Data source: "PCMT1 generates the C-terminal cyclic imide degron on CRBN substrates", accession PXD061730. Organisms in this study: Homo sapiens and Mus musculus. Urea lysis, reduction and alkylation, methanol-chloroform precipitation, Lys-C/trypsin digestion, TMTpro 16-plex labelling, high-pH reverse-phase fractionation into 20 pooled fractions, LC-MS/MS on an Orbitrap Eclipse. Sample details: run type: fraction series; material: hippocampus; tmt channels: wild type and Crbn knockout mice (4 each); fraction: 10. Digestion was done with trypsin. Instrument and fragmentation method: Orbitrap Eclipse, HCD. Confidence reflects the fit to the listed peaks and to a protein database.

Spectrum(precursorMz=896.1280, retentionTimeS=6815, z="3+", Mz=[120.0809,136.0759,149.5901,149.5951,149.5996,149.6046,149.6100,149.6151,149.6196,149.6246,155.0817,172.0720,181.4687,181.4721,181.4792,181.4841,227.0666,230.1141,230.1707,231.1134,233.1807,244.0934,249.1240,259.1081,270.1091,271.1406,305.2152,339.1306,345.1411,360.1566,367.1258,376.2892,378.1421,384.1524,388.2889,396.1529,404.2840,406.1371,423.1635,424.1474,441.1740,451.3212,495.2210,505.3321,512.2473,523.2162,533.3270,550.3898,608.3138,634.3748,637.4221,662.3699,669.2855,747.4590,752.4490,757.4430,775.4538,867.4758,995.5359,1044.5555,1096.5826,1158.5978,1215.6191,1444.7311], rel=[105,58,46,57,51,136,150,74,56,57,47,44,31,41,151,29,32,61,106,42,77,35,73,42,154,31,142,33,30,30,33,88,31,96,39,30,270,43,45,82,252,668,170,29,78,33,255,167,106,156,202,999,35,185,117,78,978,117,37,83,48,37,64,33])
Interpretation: [+304.2071]-VEELPGDNGVEFTQDDSVK[+304.2071] (99%)
Calculated mass: 2685.3631 Da | Explained intensity: 74% | Source protein: F-box only protein 2 (Fbxo2, Q80UW2) | Residues: 152-170 | Precursor neutral mass: 2685.362 Da | Residues whose order the peaks leave open: P5-D7, V10-F12
Assignments: y1 (451.3212); y2 (550.3898); y3 (637.4221); y4 (752.4490); y5 (867.4758); y6 (995.5359); y7 (1096.5826); b1 (404.2840); b2 (533.3270); b3 (662.3699); b4 (775.4538); b7 (1044.5555); b8 (1158.5978); b9 (1215.6191); b4-H2O (757.4430); a1 (376.2892); a2 (505.3321); a3 (634.3748); a4 (747.4590); internal PG (155.0817); internal NG (172.0720); internal TQ (230.1141); internal FT-H2O (231.1134); internal QD (244.0934); internal FT (249.1240); internal PGD (270.1091); internal NGV (271.1406); internal TQD (345.1411); internal PGDN (384.1524); internal PGDNG (441.1740); Imm-F (120.0809); whole tag (305.2152)